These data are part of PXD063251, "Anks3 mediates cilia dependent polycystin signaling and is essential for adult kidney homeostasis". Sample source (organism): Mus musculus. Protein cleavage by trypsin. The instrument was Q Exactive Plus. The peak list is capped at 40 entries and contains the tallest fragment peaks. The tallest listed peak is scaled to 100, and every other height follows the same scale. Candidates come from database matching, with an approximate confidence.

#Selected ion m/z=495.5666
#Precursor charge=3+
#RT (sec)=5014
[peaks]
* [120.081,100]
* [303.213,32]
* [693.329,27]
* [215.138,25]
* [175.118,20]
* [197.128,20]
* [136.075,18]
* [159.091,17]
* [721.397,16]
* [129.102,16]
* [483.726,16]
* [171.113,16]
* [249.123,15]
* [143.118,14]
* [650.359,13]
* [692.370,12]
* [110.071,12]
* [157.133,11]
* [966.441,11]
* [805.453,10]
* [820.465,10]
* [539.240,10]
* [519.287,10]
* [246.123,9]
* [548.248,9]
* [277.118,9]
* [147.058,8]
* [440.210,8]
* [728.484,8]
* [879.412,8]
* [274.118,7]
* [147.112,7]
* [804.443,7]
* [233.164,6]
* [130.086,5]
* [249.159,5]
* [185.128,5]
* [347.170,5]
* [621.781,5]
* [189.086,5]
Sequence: ELFESWC(pam)TDKR [fairly confident]
Mods: propionamide on C7
Formula: C65H97N17O21S
Error: +0.9 ppm
Species: Mus musculus
Precursor neutral mass: 1483.678 Da
Peak assignments: {"imm F": 120.081, "imm W": 159.091, "y1": 175.118, "a2": 215.138, "internal SW-CO": 246.123, "internal FE-CO": 249.123, "internal SW": 274.118, "internal FE": 277.118, "y2": 303.213, "y5++": 347.170, "y6++": 440.210, "y7++": 483.726, "y4": 519.287, "y8-H2O++": 539.240, "y8++": 548.248, "y9++": 621.781, "y5": 693.329, "y6": 879.412, "y7": 966.441}